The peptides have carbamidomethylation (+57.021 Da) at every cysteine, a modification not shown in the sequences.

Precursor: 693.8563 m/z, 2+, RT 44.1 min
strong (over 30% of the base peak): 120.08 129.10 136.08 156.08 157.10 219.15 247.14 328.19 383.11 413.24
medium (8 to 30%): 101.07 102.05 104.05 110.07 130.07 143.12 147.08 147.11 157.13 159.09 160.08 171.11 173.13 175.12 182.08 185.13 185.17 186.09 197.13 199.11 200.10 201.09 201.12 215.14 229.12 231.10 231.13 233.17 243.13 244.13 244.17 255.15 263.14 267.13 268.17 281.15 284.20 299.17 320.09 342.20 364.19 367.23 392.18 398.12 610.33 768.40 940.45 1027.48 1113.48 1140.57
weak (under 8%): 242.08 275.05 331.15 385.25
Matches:
1) VFLSGDSAGANIVH 0.99
PTMs: none; Elemental formula: C61H95N17O20; Monoisotopic mass: 1385.6939 Da; Precursor neutral mass: 1385.698 Da
Matched peaks: 120.08 (Imm-F), 247.14 (b2), 219.15 (a2), 156.08 (y1), 110.07 (Imm-H), 1027.48 (y11), 610.33 (y6), 255.15 (y2), 940.45 (y10), 299.17 (int. ANI), 768.40 (y8), 1140.57 (y12), 200.10 (int. AGA)

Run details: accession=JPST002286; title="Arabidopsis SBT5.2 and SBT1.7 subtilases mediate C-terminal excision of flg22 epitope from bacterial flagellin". Sample conditions: organism: Arabidopsis thaliana; strain: Columbia; material: leaf apoplastic fluid; genotype: wild type; extract: Lys-C/trypsin digest. The protease here was trypsin. Acquired on Q Exactive with HCD.